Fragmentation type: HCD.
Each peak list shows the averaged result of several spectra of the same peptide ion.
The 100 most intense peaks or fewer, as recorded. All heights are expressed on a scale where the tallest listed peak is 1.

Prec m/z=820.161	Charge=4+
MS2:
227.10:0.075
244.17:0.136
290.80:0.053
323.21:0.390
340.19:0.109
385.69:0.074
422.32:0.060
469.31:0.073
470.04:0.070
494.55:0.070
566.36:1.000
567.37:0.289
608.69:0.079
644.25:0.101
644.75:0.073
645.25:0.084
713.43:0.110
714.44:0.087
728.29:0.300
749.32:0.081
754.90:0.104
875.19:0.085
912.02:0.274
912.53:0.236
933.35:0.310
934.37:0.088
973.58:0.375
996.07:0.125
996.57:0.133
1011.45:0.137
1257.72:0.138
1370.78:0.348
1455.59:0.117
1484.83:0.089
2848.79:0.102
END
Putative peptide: SCDKTHTC(cam)PPC(cam)PAPELLGGPSVFLFPPKPK (90%)
Explained intensity: 82% | Bonds covered: 10 of 29 | Order not fixed by the main ion series: S1-C8, P9-C11, P12-A13, P14-L17, P20-V22, F23-L24, P27-K28, P29-K30
Fragment assignments:
m/z 244.17: y2
m/z 469.31: y4
m/z 566.36: y5
m/z 713.43: y6
m/z 973.58: y8
m/z 1370.78: y13
m/z 912.02: y17++
m/z 996.07: y19++
m/z 933.35: b8
m/z 644.25: b11++
m/z 1455.59: b13
m/z 728.29: b13++
m/z 1011.45: b19++
m/z 227.10: internal-PE
m/z 323.21: internal-PPK
m/z 340.19: internal-PEL
m/z 567.37: y5 13C
m/z 644.75: b11++ 13C
m/z 645.25: b11++ 13C2
m/z 714.44: y6 13C
m/z 912.53: y17++ 13C
m/z 996.57: y19++ 13C